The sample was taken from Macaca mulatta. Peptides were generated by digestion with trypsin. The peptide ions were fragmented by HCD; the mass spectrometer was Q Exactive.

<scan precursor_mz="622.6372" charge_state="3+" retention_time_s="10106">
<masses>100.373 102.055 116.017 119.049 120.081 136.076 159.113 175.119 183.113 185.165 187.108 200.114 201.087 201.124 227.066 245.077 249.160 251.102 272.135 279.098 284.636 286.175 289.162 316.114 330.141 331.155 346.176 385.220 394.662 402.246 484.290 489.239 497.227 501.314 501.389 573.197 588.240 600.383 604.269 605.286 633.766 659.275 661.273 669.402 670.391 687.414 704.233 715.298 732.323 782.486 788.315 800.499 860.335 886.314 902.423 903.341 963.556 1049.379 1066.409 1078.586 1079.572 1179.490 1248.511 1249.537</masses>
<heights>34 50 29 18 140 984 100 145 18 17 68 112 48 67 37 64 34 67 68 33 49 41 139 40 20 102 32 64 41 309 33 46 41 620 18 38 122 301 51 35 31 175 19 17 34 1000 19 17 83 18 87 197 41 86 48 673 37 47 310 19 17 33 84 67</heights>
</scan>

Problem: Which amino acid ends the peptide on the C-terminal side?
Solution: Arginine, R.

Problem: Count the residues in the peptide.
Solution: 15 residues in total.

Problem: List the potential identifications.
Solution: (+43.01)-RMPC(+57.02)AEDYLSVVLNR, 0.85

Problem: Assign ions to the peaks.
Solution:
y6+: 687.414
immonium Y: 136.076
b7+: 903.341
y4+: 501.314
b8+: 1066.409
y3+: 402.246
y5+: 600.383
y7+: 800.499
b5+: 659.275
y1+: 175.119
y2+: 289.162
b4+: 588.240
b1+: 200.114
b2+: 331.155
internal-SV-CO: 159.113
b6+: 788.315
b7-NH3+: 886.314
b10-H2O+: 1248.511
internal-SV: 187.108
y2-NH3+: 272.135
internal-DY-CO: 251.102
internal-LS: 201.124
y3-NH3+: 385.220
internal-ED: 245.077
immonium E: 102.055
internal-AE: 201.087
b8-NH3+: 1049.379
b6++: 394.662
internal-SVV: 286.175
internal-AED: 316.114
internal-PC(+57.02)AED: 573.197
y8+: 963.556
internal-ED-H2O: 227.066
y6-NH3+: 670.391
internal-DY: 279.098
y4-NH3+: 484.290
b9+: 1179.490
b10++: 633.766
b5++: 330.141
y9+: 1078.586
internal-LS-H2O: 183.113
y7-H2O+: 782.486
y6-H2O+: 669.402

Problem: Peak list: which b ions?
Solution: b1, b2, b4, b5, b6, b7, b8, b9 and b10.

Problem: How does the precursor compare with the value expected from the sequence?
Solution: From the calculated m/z, 622.6381, an error of -1.4 ppm follows.